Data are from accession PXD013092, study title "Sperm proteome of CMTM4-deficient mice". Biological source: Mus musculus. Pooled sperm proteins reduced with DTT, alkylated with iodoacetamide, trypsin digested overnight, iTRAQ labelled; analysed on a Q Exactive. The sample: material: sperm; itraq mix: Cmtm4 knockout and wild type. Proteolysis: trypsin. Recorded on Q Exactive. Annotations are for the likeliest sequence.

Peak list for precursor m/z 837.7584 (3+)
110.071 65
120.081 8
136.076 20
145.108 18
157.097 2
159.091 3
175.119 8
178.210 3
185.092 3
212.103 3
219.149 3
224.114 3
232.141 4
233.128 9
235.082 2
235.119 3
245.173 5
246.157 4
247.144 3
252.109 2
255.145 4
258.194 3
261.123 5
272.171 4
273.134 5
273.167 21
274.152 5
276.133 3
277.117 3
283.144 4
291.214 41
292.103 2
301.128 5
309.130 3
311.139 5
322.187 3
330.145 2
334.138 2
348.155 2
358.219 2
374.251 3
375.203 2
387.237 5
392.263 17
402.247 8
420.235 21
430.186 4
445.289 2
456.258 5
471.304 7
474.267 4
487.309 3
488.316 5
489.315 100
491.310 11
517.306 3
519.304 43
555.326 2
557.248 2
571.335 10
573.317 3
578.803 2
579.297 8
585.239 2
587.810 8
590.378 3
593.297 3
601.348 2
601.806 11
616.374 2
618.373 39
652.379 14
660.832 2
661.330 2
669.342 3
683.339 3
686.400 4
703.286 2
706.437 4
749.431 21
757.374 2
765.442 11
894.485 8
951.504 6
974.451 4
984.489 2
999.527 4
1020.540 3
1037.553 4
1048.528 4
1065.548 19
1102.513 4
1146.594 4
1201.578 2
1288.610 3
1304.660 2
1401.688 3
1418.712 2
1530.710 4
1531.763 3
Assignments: 291.214 y1 | 392.263 y2 | 489.315 y3 | 652.379 y4 | 749.431 y5 | 999.527 y7 | 1146.594 y8 | 273.167 b1 | 420.235 b2 | 519.304 b3 | 618.373 b4 | 765.442 b5 | 894.485 b6 | 951.504 b7 | 1065.548 b8 | 601.806 b9++ | 683.339 b10++ | 374.251 y2-H2O | 471.304 y3-H2O | 601.348 b4-NH3 | 1048.528 b8-NH3 | 593.297 b9-NH3++ | 1102.513 b17-NH3++ | 245.173 a1 | 491.310 a3 | 590.378 a4 | 1037.553 a8 | 157.097 internal-SP-CO | 185.092 internal-SP | 219.149 internal-FV-CO | 224.114 internal-NH-CO | 233.128 internal-PY-CO | 247.144 internal-FV | 252.109 internal-NH | 261.123 internal-PY | 273.134 internal-HY-CO | 277.117 internal-FE | 283.144 internal-YF-CO | 301.128 internal-HY | 309.130 internal-GNH | 311.139 internal-YF | 330.145 internal-YSP-H2O | 334.138 internal-FEG | 348.155 internal-YSP | 110.071 imm. H | 120.081 imm. F | 136.076 imm. Y | 145.108 intact tag
Top hit: [iTRAQ4plex]-QFVVFEGNHYFYSPYPTK[iTRAQ4plex]
Match confidence: 99%
Could also be: -
PTMs: an iTRAQ 4-plex tag on the N-terminus and an iTRAQ 4-plex tag on K18
Chemical formula: C117[13C]6H167N25[15N]2O30
Calculated mass: 2510.2514 Da
Precursor error: +0.8 ppm
Organism: Mus musculus
Precursor neutral mass: 2510.253 Da